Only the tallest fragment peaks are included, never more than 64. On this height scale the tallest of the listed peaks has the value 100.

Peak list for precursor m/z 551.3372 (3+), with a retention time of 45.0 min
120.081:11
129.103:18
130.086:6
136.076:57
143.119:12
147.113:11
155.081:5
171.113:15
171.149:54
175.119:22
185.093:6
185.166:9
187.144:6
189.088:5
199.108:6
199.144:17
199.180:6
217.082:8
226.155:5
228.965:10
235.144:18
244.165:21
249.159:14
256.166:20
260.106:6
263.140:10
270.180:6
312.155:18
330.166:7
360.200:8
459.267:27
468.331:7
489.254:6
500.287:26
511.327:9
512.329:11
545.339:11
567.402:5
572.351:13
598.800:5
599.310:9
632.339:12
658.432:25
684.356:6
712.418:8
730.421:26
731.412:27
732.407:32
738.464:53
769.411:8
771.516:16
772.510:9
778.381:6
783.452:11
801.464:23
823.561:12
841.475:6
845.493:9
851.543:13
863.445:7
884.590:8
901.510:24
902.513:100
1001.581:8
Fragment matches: 120.081 b_2-NH3^2; 175.119 y_1; 226.155 b_4-NH3^2; 256.166 int(VVG); 360.200 y_3; 459.267 y_4; 468.331 b_4; 545.339 parent-H2O^3; 567.402 b_5; 572.351 y_5; 712.418 y_7-H2O; 730.421 y_7; 738.464 b_8; 783.452 y_8-H2O; 801.464 y_8; 851.543 b_9
Best hit: RVIVVGGGIAGTIVANR - 99%
PTMs: none
Formula: C72H130N24O20
Calculated mass: 1650.9893 Da
Precursor mass error: +0.3 ppm
Bonds covered: 9 of 16
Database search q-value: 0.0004
Precursor neutral mass: 1650.990 Da
Stretches of unproven order: R1-V4, G11-T12, A15-N16

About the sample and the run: Recorded for this sample: organism: Metallosphaera javensis and Candidatus Micrarchaeota ARM-1; material: whole cells; treatment: co-culture with symbiont ARM-1. Enzyme: trypsin. Measured on Orbitrap Exploris 480 (HCD).